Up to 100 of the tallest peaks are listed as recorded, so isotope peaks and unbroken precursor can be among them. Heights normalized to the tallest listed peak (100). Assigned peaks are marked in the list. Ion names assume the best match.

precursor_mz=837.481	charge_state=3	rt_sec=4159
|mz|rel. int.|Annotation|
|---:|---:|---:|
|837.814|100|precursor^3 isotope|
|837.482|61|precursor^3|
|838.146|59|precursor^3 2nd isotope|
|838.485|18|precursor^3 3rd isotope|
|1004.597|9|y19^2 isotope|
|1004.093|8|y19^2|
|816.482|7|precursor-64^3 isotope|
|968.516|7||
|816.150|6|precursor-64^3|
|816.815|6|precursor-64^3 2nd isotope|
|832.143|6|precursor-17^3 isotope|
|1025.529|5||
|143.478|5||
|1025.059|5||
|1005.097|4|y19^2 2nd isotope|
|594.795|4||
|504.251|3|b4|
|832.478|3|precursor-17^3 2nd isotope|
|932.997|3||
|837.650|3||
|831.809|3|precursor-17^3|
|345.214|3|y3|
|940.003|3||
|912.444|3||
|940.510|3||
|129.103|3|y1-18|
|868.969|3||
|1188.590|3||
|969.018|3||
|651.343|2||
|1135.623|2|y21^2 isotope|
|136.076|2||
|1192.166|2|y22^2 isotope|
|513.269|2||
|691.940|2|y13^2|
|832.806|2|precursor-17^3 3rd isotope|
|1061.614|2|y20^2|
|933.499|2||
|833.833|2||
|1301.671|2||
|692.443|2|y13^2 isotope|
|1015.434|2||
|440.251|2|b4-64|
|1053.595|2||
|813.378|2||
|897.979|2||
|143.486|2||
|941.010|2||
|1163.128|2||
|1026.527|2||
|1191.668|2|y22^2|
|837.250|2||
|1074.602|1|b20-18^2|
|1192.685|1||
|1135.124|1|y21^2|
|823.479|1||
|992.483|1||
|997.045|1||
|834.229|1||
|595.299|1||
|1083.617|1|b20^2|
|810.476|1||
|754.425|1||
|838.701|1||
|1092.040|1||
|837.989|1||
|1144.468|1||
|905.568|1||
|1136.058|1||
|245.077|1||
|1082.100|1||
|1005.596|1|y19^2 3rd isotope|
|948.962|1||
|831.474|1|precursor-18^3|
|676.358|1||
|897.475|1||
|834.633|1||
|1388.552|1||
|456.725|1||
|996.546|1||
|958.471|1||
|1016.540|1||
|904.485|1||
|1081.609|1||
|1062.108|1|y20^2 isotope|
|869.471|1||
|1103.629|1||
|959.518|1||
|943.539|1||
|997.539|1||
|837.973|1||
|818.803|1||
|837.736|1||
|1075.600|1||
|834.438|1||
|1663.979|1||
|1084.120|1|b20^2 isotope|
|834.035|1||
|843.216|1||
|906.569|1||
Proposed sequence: KLM[Oxidation]DPELAVDALRIISILGTPTK (prob. 90%)
Formula: C112H196N28O34S
Calculated monoisotopic mass: 2509.4189 Da
Intensity explained: 73%
Protein: Condensin complex subunit 1 (dpy-28, Q9U2M1)
Neutral mass: 2509.421 Da

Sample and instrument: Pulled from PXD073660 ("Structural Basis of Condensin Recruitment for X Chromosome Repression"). The analysed material came from Caenorhabditis elegans. The study asks how the C. elegans dosage compensation condensin IDC is recruited to the X chromosomes and identifies SDC-3 as an adaptor binding the DPY-27 elbow. Purified recombinant condensin IDC subcomplexes and SDC-3 fragments were cross-linked with BS3 and analysed by cross-linking mass spectrometry to support cryo-EM structural modelling. Sample details: treatment: BS3 cross-linking; dose: 0.5 mM BS3; extract: in-gel trypsin digest of cross-linked bands. Proteolytic enzyme: trypsin. Instrument for these spectra: Orbitrap Ascend.